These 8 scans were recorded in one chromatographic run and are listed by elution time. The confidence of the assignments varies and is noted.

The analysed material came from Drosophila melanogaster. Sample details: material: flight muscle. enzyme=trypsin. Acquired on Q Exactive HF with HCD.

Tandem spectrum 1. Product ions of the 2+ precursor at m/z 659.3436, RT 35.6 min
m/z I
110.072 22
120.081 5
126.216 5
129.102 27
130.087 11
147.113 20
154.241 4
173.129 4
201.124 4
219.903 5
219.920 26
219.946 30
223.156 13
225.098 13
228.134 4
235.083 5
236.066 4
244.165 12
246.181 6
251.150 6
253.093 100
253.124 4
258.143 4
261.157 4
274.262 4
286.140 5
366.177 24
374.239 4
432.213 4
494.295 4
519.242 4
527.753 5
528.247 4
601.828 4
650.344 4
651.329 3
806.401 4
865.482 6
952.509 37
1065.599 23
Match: DHISGK(+57.02)EFTVK
Confidence in the match: 0.65
Also possible: DHISGKE(+57.02)FTVK, 0.10; something else, 0.25
These differ only in where the modification sits.
Fragment matches, assuming the first: 147.113 (y1), 246.181 (y2), 494.295 (y4), 865.482 (y7), 952.509 (y8), 1065.599 (y9), 601.828 (y10²⁺), 253.093 (b2), 366.177 (b3), 129.102 (y1-H2O), 130.087 (y1-NH3), 235.083 (b2-H2O), 527.753 (b9-H2O²⁺), 528.247 (b9-NH3²⁺), 225.098 (a2), 650.344 (parent-H2O²⁺), 173.129 (IS-CO internal), 201.124 (IS internal), 223.156 (HI-CO internal), 251.150 (HI internal), 258.143 (ISG internal), 110.072 (immonium H), 120.081 (immonium F)

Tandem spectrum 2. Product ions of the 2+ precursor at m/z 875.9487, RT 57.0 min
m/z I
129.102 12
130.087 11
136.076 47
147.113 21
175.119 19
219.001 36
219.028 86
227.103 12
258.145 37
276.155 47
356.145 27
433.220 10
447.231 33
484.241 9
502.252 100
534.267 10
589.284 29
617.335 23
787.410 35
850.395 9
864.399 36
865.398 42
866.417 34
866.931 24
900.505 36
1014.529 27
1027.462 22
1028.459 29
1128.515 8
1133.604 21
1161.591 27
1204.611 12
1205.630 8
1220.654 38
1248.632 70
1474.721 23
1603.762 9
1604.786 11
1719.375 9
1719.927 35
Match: RFETPGVLNFSPEEK via the M+1 peak
Confidence in the match: 0.99
Theoretical neutral mass: 1748.8733 Da
Protein match: 2-oxoglutarate dehydrogenase, mitochondrial (Ogdh1, A8JNU6)
Residues whose order the peaks leave open: R1-E3, P5-V7, P12-E13
Fragment matches: 147.113 (y1), 276.155 (y2), 502.252 (y4), 589.284 (y5), 850.395 (y7), 433.220 (b3), 534.267 (b4), 787.410 (b7), 900.505 (b8), 1014.529 (b9), 1161.591 (b10), 1248.632 (b11), 1474.721 (b13), 1603.762 (b14), 129.102 (y1-H2O), 130.087 (y1-NH3), 258.145 (y2-H2O), 484.241 (y4-H2O), 1133.604 (a10), 866.931 (parent-NH3²⁺), 227.103 (PE internal), 356.145 (PEE internal)

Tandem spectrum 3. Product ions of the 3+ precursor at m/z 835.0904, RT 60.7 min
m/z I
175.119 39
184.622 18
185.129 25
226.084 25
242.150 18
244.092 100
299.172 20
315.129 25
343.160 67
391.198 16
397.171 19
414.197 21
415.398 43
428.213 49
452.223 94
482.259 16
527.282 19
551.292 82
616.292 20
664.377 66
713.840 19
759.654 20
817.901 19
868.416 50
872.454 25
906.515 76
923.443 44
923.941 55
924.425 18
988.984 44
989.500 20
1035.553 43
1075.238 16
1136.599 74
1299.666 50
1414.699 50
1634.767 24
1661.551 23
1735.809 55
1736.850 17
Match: IANEVLQTGYDYTEGK(+57.02)IVYNR
Confidence in the match: 0.75
Also possible: something else, 0.25
Fragment matches: 175.119 (y1), 452.223 (y3), 551.292 (y4), 664.377 (y5), 906.515 (y7), 1035.553 (y8), 1136.599 (y9), 1299.666 (y10), 1414.699 (y11), 1634.767 (y13), 817.901 (y13²⁺), 1735.809 (y14), 868.416 (y14²⁺), 988.984 (y16²⁺), 185.129 (b2), 299.172 (b3), 428.213 (b4), 527.282 (b5), 923.443 (y15-H2O²⁺), 923.941 (y15-NH3²⁺), 226.084 (NE-H2O internal), 242.150 (LQ internal), 244.092 (NE internal), 315.129 (ANE internal), 343.160 (NEV internal), 414.197 (ANEV internal)

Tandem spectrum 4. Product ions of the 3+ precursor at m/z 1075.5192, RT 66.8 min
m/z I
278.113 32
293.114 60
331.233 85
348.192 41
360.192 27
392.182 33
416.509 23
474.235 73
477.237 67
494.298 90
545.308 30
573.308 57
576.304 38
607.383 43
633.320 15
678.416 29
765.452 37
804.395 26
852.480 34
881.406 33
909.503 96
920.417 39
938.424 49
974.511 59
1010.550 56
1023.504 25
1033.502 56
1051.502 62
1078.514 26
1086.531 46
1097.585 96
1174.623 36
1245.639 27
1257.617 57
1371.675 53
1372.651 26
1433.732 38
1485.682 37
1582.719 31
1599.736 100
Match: AIYEVGM(+15.99)TGIPVYNVNNNC(+57.02)STGSSALYLAK via the M+2 peak
Confidence in the match: 0.90
Also possible: AIYEVGM(+15.99)TGIPVYN(+0.98)VNNNC(+57.02)STGSSALYLAK via the M+1 peak, 0.05
A deamidated peptide is hard to tell from a heavier isotope of the unmodified one.
Theoretical neutral mass: 3221.5373 Da
Residues whose order the peaks leave open: A1-Y3, M7-T8, P11-V15, L28-K30
Fragment matches, assuming the first: 331.233 (y3), 494.298 (y4), 607.383 (y5), 678.416 (y6), 765.452 (y7), 852.480 (y8), 909.503 (y9), 1010.550 (y10), 1097.585 (y11), 1257.617 (y12), 1371.675 (y13), 1485.682 (y14), 1599.736 (y15), 1086.531 (y20²⁺), 348.192 (b3), 477.237 (b4), 576.304 (b5), 633.320 (b6), 881.406 (b8), 938.424 (b9), 1051.502 (b10), 1582.719 (y15-NH3), 920.417 (b9-H2O), 1033.502 (b10-H2O), 278.113 (YN internal), 293.114 (YE internal), 360.192 (PVY internal), 392.182 (YEV internal), 474.235 (PVYN internal)

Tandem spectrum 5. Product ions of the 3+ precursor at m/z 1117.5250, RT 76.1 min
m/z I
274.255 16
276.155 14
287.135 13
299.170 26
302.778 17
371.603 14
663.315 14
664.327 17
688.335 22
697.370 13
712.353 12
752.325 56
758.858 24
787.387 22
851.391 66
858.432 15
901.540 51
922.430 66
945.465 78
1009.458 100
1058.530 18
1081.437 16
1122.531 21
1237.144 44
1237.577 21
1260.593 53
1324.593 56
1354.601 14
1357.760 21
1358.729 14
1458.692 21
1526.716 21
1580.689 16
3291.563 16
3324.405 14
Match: NLATFSVVSIDKDEYDDLSDLSAVEM(+15.99)DSVR via the M+1 peak
Confidence in the match: 0.90
Theoretical neutral mass: 3348.5555 Da
Protein match: LD12946p (MSBP, Q9VXM4)
Residues whose order the peaks leave open: N1-A3, T4-L18, E25-R30
Fragment matches: 752.325 (y6), 851.391 (y7), 922.430 (y8), 1009.458 (y9), 1122.531 (y10), 1237.577 (y11), 1324.593 (y12), 299.170 (b3), 787.387 (y7-CH4SO), 858.432 (y8-CH4SO), 945.465 (y9-CH4SO)

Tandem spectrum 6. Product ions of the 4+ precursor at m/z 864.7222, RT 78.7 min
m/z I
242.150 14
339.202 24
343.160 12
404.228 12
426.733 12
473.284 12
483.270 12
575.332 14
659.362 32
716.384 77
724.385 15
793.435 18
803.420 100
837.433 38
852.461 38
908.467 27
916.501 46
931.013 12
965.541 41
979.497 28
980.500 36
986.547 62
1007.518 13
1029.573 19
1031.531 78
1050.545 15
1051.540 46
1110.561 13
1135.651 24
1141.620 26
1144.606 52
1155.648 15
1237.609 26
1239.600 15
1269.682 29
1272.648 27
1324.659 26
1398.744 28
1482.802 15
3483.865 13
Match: KPEQLQQLVAFDPVHIQPLQLDLSGWQAVR via the M+2 peak
Confidence in the match: 0.90
Theoretical neutral mass: 3452.8569 Da
Residues whose order the peaks leave open: K1-Q6, V9-A10, F11-V14, H15-Q17, P18-L19, Q27-R30
Fragment matches: 473.284 (y4), 659.362 (y5), 716.384 (y6), 803.420 (y7), 916.501 (y8), 1031.531 (y9), 1144.606 (y10), 1272.648 (y11), 1482.802 (y13), 931.013 (y16²⁺), 724.385 (b6), 852.461 (b7), 426.733 (b7²⁺), 965.541 (b8), 483.270 (b8²⁺), 1135.651 (b10), 986.547 (b17²⁺), 1155.648 (b20²⁺), 1269.682 (b22²⁺), 242.150 (QL internal), 339.202 (IQP internal), 575.332 (PVHIQ internal)

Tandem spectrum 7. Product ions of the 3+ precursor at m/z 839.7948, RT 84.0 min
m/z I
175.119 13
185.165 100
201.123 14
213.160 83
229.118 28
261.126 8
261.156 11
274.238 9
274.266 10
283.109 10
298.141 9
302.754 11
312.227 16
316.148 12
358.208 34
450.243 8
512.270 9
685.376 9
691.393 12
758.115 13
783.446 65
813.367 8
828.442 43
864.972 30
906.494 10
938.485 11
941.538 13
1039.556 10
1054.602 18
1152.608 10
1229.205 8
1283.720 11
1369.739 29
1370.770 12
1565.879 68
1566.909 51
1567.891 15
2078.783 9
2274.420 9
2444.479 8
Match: VIVESLM(+15.99)YPVSLDILHQIFQR via the M+1 peak
Confidence in the match: 0.99
Theoretical neutral mass: 2515.3509 Da
Protein match: Hephaestus, isoform Y (heph, A0A0B4K6W9)
Residues whose order the peaks leave open: V1-I2, E4-L6, P9-V10, S11-D13, Q17-I18, F19-Q20
Fragment matches: 175.119 (y1), 450.243 (y3), 691.393 (y5), 828.442 (y6), 941.538 (y7), 1054.602 (y8), 1369.739 (y11), 685.376 (y11²⁺), 1565.879 (y13), 783.446 (y13²⁺), 864.972 (y14²⁺), 938.485 (y15²⁺), 1152.608 (y19²⁺), 213.160 (b2), 312.227 (b3), 906.494 (y15-CH4SO²⁺), 1283.720 (b12-CH4SO), 185.165 (a2), 201.123 (SL internal), 229.118 (VE internal), 261.126 (LM(+15.99) internal), 298.141 (VES-H2O internal), 316.148 (VES internal), 512.270 (PVSLD internal)

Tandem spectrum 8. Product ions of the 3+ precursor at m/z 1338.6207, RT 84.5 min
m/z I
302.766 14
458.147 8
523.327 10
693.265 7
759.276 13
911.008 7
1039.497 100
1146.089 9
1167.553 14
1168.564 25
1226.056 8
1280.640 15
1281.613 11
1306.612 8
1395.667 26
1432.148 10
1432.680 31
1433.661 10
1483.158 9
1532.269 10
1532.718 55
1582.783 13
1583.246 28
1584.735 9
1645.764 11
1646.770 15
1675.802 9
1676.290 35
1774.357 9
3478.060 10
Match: LSNC(+57.02)DAWTTVADN(+0.98)IDHEFYLLHDLQPNTNYQFR via the M+2 peak
Confidence in the match: 0.80
Also possible: LSNC(+57.02)DAWTTVADNIDHEFYLLHDLQPNTNYQFR via the M+3 peak, 0.05
A deamidated peptide is hard to tell from a heavier isotope of the unmodified one.
Protein match: Protein Obscurin (Obsc, A8DYP0)
Fragment matches, assuming the first: 1039.497 (y8), 1167.553 (y9), 1280.640 (y10), 1395.667 (y11), 1532.718 (y12), 1432.680 (y23²⁺), 1583.246 (y26²⁺), 1676.290 (y27²⁺), 1168.564 (y9 iso1)